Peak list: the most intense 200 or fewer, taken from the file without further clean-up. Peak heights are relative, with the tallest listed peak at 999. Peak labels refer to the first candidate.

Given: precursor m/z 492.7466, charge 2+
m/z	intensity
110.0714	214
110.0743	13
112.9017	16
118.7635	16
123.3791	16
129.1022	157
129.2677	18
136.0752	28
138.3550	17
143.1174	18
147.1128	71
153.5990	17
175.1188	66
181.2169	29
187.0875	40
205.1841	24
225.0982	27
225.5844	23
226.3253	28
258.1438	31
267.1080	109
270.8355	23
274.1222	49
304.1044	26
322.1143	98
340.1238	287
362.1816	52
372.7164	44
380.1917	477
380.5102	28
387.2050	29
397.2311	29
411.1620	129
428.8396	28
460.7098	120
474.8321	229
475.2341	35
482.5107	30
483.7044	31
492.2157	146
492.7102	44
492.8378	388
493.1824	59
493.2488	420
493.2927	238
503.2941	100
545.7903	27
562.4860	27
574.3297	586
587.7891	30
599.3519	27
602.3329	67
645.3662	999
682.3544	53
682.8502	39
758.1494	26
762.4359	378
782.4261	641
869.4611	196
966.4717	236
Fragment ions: 645.3662 (y6+) | 782.4261 (y7+) | 574.3297 (y5+) | 340.1238 (b3+) | 110.0714 (H immonium) | 869.4611 (y8+) | 411.1620 (b4+) | 503.2941 (y4+) | 322.1143 (b3-H2O+) | 175.1188 (y1+) | 225.0982 (internal-SH)
Proposed sequence: DSHAATLNR, 99%
Modified residues: none
Molecular formula: C39H65N15O15
Error: +0.2 ppm
Bond coverage: 6 of 8
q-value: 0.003
Observed mass: 983.479 Da
Peptide ends: one end was not made by the enzyme

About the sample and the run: The sample material stems from Homo sapiens. Sample conditions: strain: Jurkat T cells with Raji B cells; material: cell lysate; extract: Strep-Tactin affinity purification of PD-1 complexes. The digesting enzyme was trypsin. Analysis was carried out on Orbitrap Fusion Lumos. Charge deconvolution was applied to those fragments whose charge was readable.